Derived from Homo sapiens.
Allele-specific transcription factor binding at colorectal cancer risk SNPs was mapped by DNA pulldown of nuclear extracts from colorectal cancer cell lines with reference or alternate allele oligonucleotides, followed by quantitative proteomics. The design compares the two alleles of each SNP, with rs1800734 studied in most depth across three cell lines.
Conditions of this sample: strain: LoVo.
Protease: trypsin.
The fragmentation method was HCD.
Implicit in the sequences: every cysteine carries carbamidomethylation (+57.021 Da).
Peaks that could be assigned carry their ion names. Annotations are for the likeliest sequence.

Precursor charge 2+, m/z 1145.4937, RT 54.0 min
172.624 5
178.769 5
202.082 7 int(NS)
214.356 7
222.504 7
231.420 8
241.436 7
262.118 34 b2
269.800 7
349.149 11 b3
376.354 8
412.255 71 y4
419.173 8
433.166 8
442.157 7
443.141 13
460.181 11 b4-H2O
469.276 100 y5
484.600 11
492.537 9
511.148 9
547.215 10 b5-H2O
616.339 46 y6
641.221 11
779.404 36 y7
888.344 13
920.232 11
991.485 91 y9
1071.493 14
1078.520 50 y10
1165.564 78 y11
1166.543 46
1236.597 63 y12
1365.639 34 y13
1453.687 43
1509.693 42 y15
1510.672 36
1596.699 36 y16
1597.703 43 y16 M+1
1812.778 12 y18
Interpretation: FNSESESGSEASSPDYFGPPAK
Posterior probability: 99%
Also possible: none found
PTMs: none
Elemental formula: C99H140N24O39
Protein: HIRA-interacting protein 3 (HIRIP3, Q9BW71)
Organism: Homo sapiens
Neutral mass: 2288.973 Da
Stretches of unproven order: F1-N2, S5-E6, G8-S9, P14-D15, P19-K22